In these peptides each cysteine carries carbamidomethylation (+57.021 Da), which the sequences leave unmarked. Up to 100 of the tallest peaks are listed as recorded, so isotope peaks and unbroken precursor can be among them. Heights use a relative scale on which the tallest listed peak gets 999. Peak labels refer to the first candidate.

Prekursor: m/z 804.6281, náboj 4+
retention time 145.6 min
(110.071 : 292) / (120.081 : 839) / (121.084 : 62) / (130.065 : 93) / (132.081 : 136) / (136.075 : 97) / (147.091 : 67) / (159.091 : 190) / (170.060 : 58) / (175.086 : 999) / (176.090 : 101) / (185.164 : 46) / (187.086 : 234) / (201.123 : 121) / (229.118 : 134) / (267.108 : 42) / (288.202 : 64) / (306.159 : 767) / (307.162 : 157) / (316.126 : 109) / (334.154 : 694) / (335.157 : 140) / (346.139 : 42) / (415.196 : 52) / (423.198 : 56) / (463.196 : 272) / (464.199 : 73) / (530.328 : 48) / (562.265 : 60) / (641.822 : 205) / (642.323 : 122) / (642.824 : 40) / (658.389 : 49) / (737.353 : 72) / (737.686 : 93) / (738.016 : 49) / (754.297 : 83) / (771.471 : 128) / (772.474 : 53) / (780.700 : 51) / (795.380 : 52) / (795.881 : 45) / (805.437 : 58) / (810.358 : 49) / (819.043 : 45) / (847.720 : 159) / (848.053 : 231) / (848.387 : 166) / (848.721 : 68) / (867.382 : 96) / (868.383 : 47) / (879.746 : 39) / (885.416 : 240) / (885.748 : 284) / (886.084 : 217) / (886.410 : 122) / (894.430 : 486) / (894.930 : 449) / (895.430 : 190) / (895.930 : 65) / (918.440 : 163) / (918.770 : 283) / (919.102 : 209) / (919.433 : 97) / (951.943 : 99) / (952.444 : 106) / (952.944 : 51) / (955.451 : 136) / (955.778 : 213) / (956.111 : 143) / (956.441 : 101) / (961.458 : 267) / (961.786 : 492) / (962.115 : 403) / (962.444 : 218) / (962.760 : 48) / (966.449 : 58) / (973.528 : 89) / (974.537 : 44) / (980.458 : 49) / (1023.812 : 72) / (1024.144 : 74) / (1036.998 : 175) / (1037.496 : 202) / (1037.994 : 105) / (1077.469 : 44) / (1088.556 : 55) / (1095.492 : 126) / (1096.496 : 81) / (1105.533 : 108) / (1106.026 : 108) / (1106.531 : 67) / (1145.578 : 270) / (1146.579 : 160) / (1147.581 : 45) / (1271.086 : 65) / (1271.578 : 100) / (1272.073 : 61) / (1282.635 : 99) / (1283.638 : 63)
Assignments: y(2) +RI = 288.202, y(4) +LE = 530.328, y(5) +Q = 658.389, y(6) +L = 771.471, y(8) +SD = 973.528, y(9) +D = 1088.556, y(10) +G = 1145.578, y(11) +H = 1282.635, y(11) 2+ = 641.822, y(14) 2+ +GSY = 795.380, y(16) 2+ +PT = 894.430, y(17) 2+ +D = 951.943, y(19) 2+ +GI = 1036.998, y(20) 2+ +H = 1105.533, y(20) 3+ = 737.353, y(23) 2+ +SDE = 1271.086, y(23) 3+ = 847.720, y(24) 3+ +I = 885.416, y(25) 3+ +V = 918.440, y(26) 3+ +E = 961.458, b(2) +FW = 334.154, b(3) +E = 463.196, b(4) +V = 562.265, a(2) = 306.159, internal IS = 201.123, internal EV = 229.118, internal EH = 267.108, internal WE = 316.126, internal WEV = 415.196, internal HGID = 423.198, immonium H = 110.071, immonium F = 120.081, immonium Y = 136.075, immonium W = 159.091, immonium F M+1 = 121.084, a(2) M+1 = 307.162, b(2) M+1 = 335.157, b(3) M+1 = 464.199, y(11) 2+ M+1 = 642.323, y(11) 2+ M+2 = 642.824, y(20) 3+ M+1 = 737.686, y(20) 3+ M+2 = 738.016, y(6) M+1 = 772.474, y(14) 2+ M+1 = 795.881, y(23) 3+ M+1 = 848.053, y(23) 3+ M+2 = 848.387, y(23) 3+ M+3 = 848.721, y(24) 3+ M+1 = 885.748, y(24) 3+ M+2 = 886.084, y(24) 3+ M+3 = 886.410, y(16) 2+ M+1 = 894.930, y(16) 2+ M+2 = 895.430, y(16) 2+ M+3 = 895.930, y(25) 3+ M+1 = 918.770, y(25) 3+ M+2 = 919.102, y(25) 3+ M+3 = 919.433, y(17) 2+ M+1 = 952.444, y(17) 2+ M+2 = 952.944, y(26) 3+ M+1 = 961.786, y(26) 3+ M+2 = 962.115, y(26) 3+ M+3 = 962.444, y(8) M+1 = 974.537, y(19) 2+ M+1 = 1037.496, y(19) 2+ M+2 = 1037.994, y(20) 2+ M+1 = 1106.026, y(20) 2+ M+2 = 1106.531, y(10) M+1 = 1146.579, y(10) M+2 = 1147.581, y(23) 2+ M+1 = 1271.578, y(23) 2+ M+2 = 1272.073, y(11) M+1 = 1283.638
Potential peptides:
1. FWEVISDEHGIDPTGSYHGDSDLQLERI, 0.99
Molecular formula: C142H207N37O49
Monoisotopic mass: 3214.4843 Da
Intensity explained: 78%
Bonds covered: 17 of 27
Observed mass: 3214.483 Da
Termini: one end was not made by the enzyme

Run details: Sample source (organism): Homo sapiens. Sample conditions: material: brain; extract: sarkosyl-insoluble fraction; method: label-free LC-MS/MS, Q Exactive Plus. The digesting enzyme was trypsin. Fragmentation was carried out by HCD.